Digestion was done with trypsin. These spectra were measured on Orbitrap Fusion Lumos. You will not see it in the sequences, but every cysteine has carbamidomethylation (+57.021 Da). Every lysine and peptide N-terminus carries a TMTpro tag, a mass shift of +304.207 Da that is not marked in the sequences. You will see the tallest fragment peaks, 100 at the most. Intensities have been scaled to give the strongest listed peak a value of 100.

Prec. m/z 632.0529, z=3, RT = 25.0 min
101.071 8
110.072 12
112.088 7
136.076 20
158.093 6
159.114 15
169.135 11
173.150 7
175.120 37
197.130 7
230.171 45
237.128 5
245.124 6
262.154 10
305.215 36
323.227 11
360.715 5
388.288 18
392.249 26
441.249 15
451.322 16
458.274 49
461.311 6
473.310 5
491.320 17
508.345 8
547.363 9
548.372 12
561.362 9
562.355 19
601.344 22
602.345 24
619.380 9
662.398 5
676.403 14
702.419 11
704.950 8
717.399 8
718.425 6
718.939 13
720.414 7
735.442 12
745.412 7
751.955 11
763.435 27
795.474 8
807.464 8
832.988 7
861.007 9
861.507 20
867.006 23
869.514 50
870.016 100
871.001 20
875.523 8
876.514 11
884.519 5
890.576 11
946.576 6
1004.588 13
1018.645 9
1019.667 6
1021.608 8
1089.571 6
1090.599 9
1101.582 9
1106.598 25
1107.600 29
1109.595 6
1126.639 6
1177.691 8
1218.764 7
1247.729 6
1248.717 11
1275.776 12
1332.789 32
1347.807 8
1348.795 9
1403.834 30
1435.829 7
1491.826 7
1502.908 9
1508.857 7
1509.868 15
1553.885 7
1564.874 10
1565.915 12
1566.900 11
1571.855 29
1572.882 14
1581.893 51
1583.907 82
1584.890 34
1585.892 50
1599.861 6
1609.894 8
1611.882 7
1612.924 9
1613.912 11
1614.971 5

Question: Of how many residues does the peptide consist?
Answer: Residues: 13.

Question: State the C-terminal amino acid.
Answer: R = arginine.

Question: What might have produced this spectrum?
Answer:
- SVAGGSLQKPVSR | 99%

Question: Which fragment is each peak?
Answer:
y1	175.120
y2	262.154
y4	458.274
y5	890.576
y6	1018.645
y8	1218.764
y9	1275.776
y10	1332.789
y11	1403.834
y11²⁺	702.419
y12	1502.908
y12²⁺	751.955
b1	392.249
b2	491.320
b3	562.355
b4	619.380
b5	676.403
b6	763.435
b7	876.514
b8	1004.588
b9²⁺	718.939
y1-NH3	158.093
y2-NH3	245.124
y4-NH3	441.249
b2-H2O	473.310
b6-H2O	745.412
b11-H2O	1614.971
immonium Q	101.071
immonium R-NH3	112.088
intact tag	305.215

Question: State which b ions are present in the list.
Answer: b1, b2, b3, b4, b5, b6, b7, b8 and b9.

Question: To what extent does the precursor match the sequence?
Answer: From the calculated m/z, 632.0504, an error of +4.0 ppm follows.

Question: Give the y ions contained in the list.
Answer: y1, y2, y4, y5, y6, y8, y9, y10, y11 and y12.

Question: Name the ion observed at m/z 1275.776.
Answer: The signal at m/z 1275.776 corresponds to y9, namely the last 9 residues (GSLQKPVSR), charge 1+.